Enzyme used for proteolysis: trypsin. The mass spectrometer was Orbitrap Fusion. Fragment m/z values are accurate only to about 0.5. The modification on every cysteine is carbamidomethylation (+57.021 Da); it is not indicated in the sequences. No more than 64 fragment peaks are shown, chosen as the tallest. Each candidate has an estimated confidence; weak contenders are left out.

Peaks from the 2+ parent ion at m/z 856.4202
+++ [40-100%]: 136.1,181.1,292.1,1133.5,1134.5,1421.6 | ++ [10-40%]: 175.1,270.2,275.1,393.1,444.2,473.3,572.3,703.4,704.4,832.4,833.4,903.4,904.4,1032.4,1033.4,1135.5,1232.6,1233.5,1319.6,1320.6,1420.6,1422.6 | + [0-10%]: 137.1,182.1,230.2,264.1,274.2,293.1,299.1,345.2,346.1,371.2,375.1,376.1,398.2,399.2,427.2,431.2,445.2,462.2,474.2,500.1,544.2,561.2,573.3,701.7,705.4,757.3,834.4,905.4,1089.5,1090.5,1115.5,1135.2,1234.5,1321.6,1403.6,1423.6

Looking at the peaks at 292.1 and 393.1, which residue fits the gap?
The interval measures 101.0 and matches threonine (T), residue mass 101.0.

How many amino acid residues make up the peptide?
Residues: 15.

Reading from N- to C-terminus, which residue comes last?
That is arginine (R).

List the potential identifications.
YQTSVTEAEMVQAVR (firm, 99%)

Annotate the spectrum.
175.1 y1, 264.1 a2, 275.1 b2-NH3, 292.1 b2, 345.2 y3, 375.1 b3-H2O, 393.1 b3, 462.2 b4-H2O, 473.3 y4, 474.2 y4 isotope, 561.2 b5-H2O, 572.3 y5, 573.3 y5 isotope, 703.4 y6, 704.4 y6 isotope, 832.4 y7, 833.4 y7 isotope, 903.4 y8, 904.4 y8 isotope, 1032.4 y9, 1033.4 y9 isotope, 1115.5 y10-H2O, 1133.5 y10, 1134.5 y10 isotope, 1232.6 y11, 1233.5 y11 isotope, 1319.6 y12, 1320.6 y12 isotope, 1403.6 y13-NH3, 1420.6 y13, 1421.6 b13-NH3, 1422.6 b13-NH3 isotope

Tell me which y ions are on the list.
y1, y3, y4, y5, y6, y7, y8, y9, y10, y11, y12 and y13.

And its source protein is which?
GTP cyclohydrolase 1 (folE, Q10VY5), residues 19 to 33.

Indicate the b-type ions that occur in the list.
b2 and b3.

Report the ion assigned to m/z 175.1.
That's y1 at m/z 175.1, in other words the last residue (R), charge 1+.